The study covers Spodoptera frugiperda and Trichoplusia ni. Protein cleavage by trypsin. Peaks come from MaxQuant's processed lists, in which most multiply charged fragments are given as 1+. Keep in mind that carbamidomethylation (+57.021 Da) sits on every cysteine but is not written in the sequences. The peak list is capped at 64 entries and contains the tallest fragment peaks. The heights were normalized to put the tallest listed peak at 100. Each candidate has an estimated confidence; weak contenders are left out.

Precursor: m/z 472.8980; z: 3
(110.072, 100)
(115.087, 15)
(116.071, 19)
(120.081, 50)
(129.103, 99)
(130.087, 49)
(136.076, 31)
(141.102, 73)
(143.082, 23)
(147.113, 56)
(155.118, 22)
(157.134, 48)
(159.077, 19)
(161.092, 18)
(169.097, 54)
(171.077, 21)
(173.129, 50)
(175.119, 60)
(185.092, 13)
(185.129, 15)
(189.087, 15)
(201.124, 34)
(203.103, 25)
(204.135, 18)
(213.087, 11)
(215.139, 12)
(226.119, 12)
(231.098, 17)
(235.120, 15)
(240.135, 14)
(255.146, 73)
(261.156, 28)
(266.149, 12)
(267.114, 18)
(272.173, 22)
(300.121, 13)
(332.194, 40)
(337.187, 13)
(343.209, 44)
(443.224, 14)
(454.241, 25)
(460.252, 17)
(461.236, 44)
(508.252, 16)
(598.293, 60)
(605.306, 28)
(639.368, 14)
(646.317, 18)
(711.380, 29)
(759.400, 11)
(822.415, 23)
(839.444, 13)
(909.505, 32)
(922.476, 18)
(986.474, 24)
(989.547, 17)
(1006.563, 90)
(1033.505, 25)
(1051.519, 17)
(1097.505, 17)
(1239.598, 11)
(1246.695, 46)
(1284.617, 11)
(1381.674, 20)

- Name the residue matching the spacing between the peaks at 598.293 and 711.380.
  The separation is 113.087, consistent with leucine or isoleucine (L/I) at residue mass 113.084.

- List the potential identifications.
  LSTEM[Oxidation]QLHEAGGK [0.99]

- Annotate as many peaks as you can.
  147.113 [y1], 204.135 [y2], 261.156 [y3], 332.194 [y4], 461.236 [y5], 598.293 [y6], 711.380 [y7], 839.444 [y8], 986.474 [y9], 201.124 [b2], 129.103 [y1-18], 130.087 [y1-17], 443.224 [y5-18], 822.415 [y8-17], 922.476 [y9-64], 1051.519 [y10-64], 1097.505 [y10-18], 1239.598 [y12-64], 173.129 [a2], 508.252 [int QLHE], 110.072 [immonium H]

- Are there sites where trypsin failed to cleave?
  Count: 0.